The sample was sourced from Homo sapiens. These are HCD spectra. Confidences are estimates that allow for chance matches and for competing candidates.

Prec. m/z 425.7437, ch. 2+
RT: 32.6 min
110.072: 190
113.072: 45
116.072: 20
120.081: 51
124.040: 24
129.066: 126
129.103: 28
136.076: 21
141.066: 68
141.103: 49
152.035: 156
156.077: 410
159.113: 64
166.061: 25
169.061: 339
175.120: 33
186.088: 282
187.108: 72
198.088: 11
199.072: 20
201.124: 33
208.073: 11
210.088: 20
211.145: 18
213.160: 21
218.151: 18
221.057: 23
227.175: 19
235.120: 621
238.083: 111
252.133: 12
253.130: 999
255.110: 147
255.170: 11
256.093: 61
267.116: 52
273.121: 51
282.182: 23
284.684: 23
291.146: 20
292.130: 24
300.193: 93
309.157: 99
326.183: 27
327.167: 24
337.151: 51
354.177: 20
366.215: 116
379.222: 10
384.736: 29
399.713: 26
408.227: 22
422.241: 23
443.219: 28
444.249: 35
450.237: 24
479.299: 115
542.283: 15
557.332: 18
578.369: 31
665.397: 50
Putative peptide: GQSVILPH, near certain, 99%
Formula: C38H63N11O11 | Mass error: +2.3 ppm
Identified fragments:
110.072  imm H
156.077  y1
159.113  int. SV-CO
169.061  b2-NH3
186.088  b2
187.108  int. SV
211.145  int. LP
213.160  int. VI
227.175  int. IL
235.120  y2-H2O
253.130  y2
255.110  b3-H2O
256.093  b3-NH3
273.121  b3
282.182  int. SVI-H2O
300.193  int. SVI
354.177  b4-H2O
366.215  y3
479.299  y4
578.369  y5
665.397  y6